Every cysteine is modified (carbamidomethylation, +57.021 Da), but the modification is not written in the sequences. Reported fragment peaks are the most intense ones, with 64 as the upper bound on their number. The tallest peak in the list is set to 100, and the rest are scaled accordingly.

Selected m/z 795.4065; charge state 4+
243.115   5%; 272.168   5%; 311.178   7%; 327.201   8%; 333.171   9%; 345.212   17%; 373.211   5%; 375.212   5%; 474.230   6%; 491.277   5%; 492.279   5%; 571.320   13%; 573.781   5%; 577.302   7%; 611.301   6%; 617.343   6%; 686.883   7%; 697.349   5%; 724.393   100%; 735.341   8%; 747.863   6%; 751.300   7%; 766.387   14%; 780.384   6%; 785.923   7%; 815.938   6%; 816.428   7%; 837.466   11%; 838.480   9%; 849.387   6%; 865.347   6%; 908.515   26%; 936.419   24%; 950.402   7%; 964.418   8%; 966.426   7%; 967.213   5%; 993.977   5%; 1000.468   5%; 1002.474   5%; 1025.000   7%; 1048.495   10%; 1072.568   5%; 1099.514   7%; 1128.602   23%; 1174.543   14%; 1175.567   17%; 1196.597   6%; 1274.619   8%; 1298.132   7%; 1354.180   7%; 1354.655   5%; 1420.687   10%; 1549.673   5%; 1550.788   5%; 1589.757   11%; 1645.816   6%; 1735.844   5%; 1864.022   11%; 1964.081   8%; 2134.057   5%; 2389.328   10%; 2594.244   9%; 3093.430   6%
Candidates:
  TTGIVLDSGD(-h2o)GVTHNVPIYEGYALPHAIMR	very low
  TTGIVLDSGDGVT(-h2o)HNVPIYEGYALPHAIMR	very low
The peaks do not settle the modification site.
Observed mass: 3177.597 Da
What each peak is, assuming the first: a4 = 345.212, b4 = 373.211, y15+++ = 577.302, y6 = 724.393, b16-NH3++ = 766.387, y14++ = 815.938, y7 = 837.466, y8 = 908.515, y10 = 1128.602, y22++ = 1196.597, y25++ = 1354.180, y12 = 1420.687, b17 = 1645.816, y24 = 2594.244

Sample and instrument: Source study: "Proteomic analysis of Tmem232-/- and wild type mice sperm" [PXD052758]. The sample originates from Mus musculus. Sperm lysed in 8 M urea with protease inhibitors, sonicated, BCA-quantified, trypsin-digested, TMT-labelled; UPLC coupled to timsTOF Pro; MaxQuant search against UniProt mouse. Experimental condition: material: sperm from caudal epididymis; time: 8 weeks old; multiplexed genotypes: Tmem232 knockout and wild type. The peptides come from proteins digested with trypsin. Instrument of acquisition: timsTOF Pro. Fragments with a clear isotope pattern were recalculated as singly charged ions.